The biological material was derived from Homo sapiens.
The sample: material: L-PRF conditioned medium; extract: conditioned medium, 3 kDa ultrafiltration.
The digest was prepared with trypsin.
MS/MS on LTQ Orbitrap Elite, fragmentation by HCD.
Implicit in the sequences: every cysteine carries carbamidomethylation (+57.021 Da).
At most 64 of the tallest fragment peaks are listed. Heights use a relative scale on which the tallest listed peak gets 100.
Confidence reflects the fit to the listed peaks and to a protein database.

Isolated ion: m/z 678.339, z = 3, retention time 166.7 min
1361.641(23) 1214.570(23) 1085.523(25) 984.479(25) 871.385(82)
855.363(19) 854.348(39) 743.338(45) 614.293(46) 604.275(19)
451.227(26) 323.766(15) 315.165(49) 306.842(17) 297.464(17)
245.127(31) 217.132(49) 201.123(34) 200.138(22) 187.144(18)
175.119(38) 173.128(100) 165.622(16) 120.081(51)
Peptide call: SINLPFFETLQEYFER
Confidence in the match: 99%
Modified residues: none | Calculated monoisotopic mass: 2031.9942 Da | Bond coverage: 11 of 15 | Protein: Apolipoprotein B-100 (APOB, P04114) | Position in protein: 2068-2083 | Organism: Homo sapiens | Neutral mass: 2031.995 Da
Annotation: 175.119: y1; 451.227: y3; 614.293: y4; 743.338: y5; 871.385: y6; 984.479: y7; 1085.523: y8; 1214.570: y9; 1361.641: y10; 201.123: b2; 315.165: b3; 173.128: a2; 217.132: int(PF-CO); 245.127: int(PF); 120.081: F immonium